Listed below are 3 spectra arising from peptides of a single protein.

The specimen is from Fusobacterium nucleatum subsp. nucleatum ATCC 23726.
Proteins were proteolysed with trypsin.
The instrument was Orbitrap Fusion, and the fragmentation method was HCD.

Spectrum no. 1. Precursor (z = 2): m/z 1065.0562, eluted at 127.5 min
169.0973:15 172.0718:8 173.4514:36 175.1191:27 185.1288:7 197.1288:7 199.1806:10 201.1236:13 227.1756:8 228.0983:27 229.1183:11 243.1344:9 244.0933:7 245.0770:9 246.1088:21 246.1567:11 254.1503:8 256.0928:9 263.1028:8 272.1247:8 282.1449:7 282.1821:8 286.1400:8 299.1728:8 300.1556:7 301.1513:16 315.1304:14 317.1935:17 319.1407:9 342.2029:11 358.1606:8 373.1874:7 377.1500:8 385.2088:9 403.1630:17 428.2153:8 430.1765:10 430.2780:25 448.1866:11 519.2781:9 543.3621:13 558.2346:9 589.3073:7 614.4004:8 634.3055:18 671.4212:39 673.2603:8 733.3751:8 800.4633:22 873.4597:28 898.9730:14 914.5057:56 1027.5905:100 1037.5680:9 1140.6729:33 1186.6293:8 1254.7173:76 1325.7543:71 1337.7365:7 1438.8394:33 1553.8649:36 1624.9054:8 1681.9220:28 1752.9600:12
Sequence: TSGMAGADLANILNEGAILAAR
Assignment confidence: confident, 99%
Fragment matches: 1027.59 (y10), 1254.72 (y12), 1325.75 (y13), 914.51 (y9), 671.42 (y7), 1553.86 (y15), 1140.67 (y11), 1438.84 (y14), 1681.92 (y17), 175.12 (y1), 228.10 (b3-H2O), 430.28 (y4), 800.46 (y8), 246.11 (b3), 317.19 (y3), 315.13 (internal-AGAD), 543.36 (y5), 201.12 (internal-DL-CO), 1752.96 (y18), 246.16 (y2), 229.12 (internal-DL), 448.19 (b5), 199.18 (internal-IL-CO), 430.18 (b5-H2O), 558.23 (b7-H2O), 1624.91 (y16), 227.18 (internal-IL), 614.40 (y6), 673.26 (b8-H2O), 299.17 (internal-LAN), 377.15 (b4), 185.13 (internal-LA), 244.09 (internal-NE), 300.16 (internal-ADL)

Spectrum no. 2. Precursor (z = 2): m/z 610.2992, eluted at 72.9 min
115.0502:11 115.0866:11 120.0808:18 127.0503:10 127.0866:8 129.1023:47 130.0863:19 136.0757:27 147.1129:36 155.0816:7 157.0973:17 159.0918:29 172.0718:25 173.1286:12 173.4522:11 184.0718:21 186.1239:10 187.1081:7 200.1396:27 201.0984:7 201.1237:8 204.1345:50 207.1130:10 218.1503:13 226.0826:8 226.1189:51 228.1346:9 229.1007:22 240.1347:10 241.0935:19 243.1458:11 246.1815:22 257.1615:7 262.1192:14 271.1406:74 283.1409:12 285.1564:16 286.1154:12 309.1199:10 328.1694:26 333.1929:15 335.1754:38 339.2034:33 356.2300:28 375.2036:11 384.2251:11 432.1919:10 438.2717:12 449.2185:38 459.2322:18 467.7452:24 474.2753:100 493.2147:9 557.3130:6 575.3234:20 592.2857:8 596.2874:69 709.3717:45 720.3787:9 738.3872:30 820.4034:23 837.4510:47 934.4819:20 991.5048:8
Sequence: GGGGGPQIFNMGK
Assignment confidence: confident, 99%
Fragment matches: 596.29 (y5), 204.13 (y2), 129.10 (y1-H2O), 709.37 (y6), 335.18 (y3), 449.22 (y4), 147.11 (y1), 339.20 (internal-PQI), 172.07 (b3), 467.75 (y8++), 820.40 (y7-NH3), 934.48 (y8), 130.09 (y1-NH3), 459.23 (y8-NH3++), 120.08 (imm. F), 283.14 (internal-GPQ), 286.12 (b5), 375.20 (internal-IFN), 115.05 (b2), 432.19 (y4-NH3), 186.12 (y2-H2O), 493.21 (b7-H2O), 991.50 (y9), 187.11 (y2-NH3)
Likely co-fragmented peptide: VGNIVYTPMVK (2+, m/z 610.84): 157.10 (b2), 246.18 (y2), 271.14 (b3), 384.23 (b4), 474.28 (y4), 575.32 (y5), 738.39 (y6), 837.45 (y7)

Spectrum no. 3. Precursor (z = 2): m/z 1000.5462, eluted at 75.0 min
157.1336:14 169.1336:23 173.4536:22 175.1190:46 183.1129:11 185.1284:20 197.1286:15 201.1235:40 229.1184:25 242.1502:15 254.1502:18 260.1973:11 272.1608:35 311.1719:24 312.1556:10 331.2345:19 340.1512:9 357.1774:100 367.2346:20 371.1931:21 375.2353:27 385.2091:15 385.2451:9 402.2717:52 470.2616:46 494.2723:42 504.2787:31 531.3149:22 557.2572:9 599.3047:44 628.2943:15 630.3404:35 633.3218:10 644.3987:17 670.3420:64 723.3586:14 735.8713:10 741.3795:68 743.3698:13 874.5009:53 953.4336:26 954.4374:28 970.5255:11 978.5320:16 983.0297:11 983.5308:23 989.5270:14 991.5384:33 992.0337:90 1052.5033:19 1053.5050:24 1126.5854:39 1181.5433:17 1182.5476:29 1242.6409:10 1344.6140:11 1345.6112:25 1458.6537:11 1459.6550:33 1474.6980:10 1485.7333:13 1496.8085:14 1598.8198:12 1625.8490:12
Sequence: ALSILNENRDKLEEVTR
Assignment confidence: confident, 99%
Fragment matches: 357.18 (internal-LNE), 992.03 (prec-NH3++), 874.50 (y7), 175.12 (y1), 470.26 (internal-ILNE), 1126.59 (b10), 630.34 (y10++), 272.16 (b3), 991.54 (prec-H2O++), 504.28 (y4), 375.24 (y3), 185.13 (b2), 367.23 (b4-H2O), 254.15 (b3-H2O), 989.53 (y8), 157.13 (a2), 1496.81 (b13), 1485.73 (y12-NH3), 743.37 (y12-NH3++), 1625.85 (b14), 1598.82 (y13-NH3), 633.32 (y5), 1242.64 (y10-NH3), 385.25 (b4)
Likely co-fragmented peptide: EVDPVNYEVTENDGVYR (2+, m/z 999.46): 229.12 (b2), 494.27 (y4), 953.43 (y8), 1052.50 (y9), 1181.54 (y10), 1344.61 (y11), 1458.65 (y12)

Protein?
ATP-dependent zinc metalloprotease FtsH (hflB, D5RDE4).

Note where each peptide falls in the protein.
GGGGGPQIFNMGK (244-256), TSGMAGADLANILNEGAILAAR (473-494), ALSILNENRDKLEEVTR (675-691).

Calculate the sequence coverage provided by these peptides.
The coverage comes to 52 of 713 residues, or 7%.